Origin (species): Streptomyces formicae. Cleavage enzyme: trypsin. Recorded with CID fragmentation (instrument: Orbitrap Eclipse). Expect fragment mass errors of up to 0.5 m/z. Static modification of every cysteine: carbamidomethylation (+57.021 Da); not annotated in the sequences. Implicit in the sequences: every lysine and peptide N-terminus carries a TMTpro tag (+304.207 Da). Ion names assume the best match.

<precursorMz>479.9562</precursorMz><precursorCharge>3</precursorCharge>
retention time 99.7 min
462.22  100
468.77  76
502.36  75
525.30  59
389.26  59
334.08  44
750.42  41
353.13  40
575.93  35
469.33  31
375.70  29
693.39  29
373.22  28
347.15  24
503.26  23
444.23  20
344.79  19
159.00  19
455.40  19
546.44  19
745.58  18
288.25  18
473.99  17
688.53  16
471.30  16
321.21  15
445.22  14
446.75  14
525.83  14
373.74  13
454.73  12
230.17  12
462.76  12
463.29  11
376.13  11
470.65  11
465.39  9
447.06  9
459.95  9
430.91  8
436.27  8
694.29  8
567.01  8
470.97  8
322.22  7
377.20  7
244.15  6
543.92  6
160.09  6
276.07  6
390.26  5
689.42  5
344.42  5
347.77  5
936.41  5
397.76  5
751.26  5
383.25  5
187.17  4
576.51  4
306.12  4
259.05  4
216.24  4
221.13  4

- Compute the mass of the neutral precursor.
  Neutral mass = 3 × (m/z − 1.00728) = 1436.847 Da.

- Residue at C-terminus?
  Residue: arginine (R).

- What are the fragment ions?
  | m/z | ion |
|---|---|
| 288.25 | y2 |
| 389.26 | y3 |
| 502.36 | y4 |
| 688.53 | y5 |
| 344.79 | y5^2+ |
| 745.58 | y6 |
| 373.22 | y6^2+ |
| 446.75 | y7^2+ |
| 546.44 | b3 |
| 693.39 | b4 |
| 750.42 | b5 |
| 375.70 | b5^2+ |
| 936.41 | b6 |
| 468.77 | b6^2+ |
| 525.30 | b7^2+ |
| 575.93 | b8^2+ |
| 471.30 | b2-18 |
| 459.95 | b6-18^2+ |
| 567.01 | b8-18^2+ |
| 473.99 | precursor-18^3+ |
| 159.00 | W immonium |
| 390.26 | y3 isotope |
| 503.26 | y4 isotope |
| 689.42 | y5 isotope |
| 694.29 | b4 isotope |
| 751.26 | b5 isotope |

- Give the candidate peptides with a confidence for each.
  AIGFGWITLR
Probability: 0.99

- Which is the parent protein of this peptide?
  Uncharacterized protein (KY5_4364, A0A291QCN0), residues 356 to 365.

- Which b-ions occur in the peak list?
  b3, b4, b5, b6, b7 and b8.

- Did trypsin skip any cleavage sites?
  Zero missed sites.